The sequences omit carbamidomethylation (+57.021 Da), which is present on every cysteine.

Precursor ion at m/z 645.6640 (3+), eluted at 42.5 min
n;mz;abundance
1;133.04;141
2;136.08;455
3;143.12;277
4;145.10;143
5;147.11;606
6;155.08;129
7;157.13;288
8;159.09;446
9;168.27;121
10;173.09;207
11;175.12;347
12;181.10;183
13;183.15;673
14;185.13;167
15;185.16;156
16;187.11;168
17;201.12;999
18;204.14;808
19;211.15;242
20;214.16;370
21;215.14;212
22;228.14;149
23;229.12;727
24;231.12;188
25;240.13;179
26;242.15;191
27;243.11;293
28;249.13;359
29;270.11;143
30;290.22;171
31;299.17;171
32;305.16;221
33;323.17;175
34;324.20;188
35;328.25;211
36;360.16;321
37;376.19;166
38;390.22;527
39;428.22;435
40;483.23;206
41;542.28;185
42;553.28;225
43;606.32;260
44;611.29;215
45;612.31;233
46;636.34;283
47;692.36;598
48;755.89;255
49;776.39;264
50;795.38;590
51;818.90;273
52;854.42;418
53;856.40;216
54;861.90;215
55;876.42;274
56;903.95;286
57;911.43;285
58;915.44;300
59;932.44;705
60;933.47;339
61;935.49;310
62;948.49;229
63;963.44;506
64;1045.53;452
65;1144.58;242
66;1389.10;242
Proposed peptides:
1) KVATDEFVLHNQYWGK - 99%
Modified residues: none
Molecular formula: C90H131N23O25
Precursor mass error: +0.8 ppm
Peak identities: 204.14 y2 | 932.44 y7 | 147.11 y1 | 795.38 y6 | 390.22 y3 | 136.08 imm. Y | 1045.53 y8 | 159.09 imm. W | 854.42 y14^2+ | 903.95 y15^2+ | 818.90 y13^2+ | 1144.58 y9 | 211.15 b2-NH3 | 553.28 y4 | 187.11 y2-NH3

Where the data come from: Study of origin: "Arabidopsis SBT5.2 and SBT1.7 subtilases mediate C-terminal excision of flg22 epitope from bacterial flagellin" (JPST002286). Conditions of this sample: organism: Arabidopsis thaliana; strain: Columbia; material: submerged culture medium; genotype: wild type; medium: B5 liquid medium with 1% sucrose; extract: Lys-C/trypsin digest. Enzyme used for proteolysis: trypsin. Setup: Q Exactive, HCD.